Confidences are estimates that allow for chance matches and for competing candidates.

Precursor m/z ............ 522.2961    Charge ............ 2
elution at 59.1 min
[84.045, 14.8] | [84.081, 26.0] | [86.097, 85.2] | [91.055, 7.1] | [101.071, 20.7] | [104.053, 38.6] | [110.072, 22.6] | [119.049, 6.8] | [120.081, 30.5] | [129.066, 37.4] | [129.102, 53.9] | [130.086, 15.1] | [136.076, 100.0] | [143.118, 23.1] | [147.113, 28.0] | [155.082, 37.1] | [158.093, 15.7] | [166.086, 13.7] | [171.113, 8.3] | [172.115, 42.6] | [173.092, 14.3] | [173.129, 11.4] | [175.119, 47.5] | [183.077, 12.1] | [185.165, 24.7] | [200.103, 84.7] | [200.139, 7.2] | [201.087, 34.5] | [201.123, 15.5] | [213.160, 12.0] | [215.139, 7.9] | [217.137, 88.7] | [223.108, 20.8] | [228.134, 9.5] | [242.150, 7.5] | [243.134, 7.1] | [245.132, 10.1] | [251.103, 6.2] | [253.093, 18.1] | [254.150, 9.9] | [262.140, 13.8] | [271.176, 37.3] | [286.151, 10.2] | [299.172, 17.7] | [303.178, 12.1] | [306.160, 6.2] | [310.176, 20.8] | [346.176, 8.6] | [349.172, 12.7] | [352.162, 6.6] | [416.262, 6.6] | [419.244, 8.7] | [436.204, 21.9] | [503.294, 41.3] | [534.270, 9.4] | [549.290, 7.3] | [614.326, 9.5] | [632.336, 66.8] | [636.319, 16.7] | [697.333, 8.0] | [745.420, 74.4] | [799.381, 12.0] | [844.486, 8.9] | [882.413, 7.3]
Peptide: AGAVIESLGAR (prob. 99%)
Chemical formula: C44H78N14O15 | Monoisotopic mass: 1042.5771 Da | Share of listed intensity explained: 40% | Cleavages seen: 8 of 10 | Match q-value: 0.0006 | Measured neutral mass: 1042.578 Da | Termini: one end was not made by the enzyme | Order not fixed by the main ion series: A1-G2, G9-A10
Peak assignments: imm(E-18) at 84.045 | imm(L/I) at 86.097 | a2 at 101.071 | b2 at 129.066 | y1-17 at 158.093 | y1 at 175.119 | b3 at 200.103 | int GAV at 228.134 | int LGA at 242.150 | a4 at 271.176 | y3-17 at 286.151 | b4 at 299.172 | y3 at 303.178 | y4 at 416.262 | y5 at 503.294 | y6-18 at 614.326 | y6 at 632.336 | y7 at 745.420 | y8 at 844.486

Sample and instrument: Organism(s): Staphylococcus aureus. Sample conditions: strain: SA191REV (sequence type 239); material: cells; medium: LB. Proteins were digested with trypsin. Acquired on Q Exactive HF.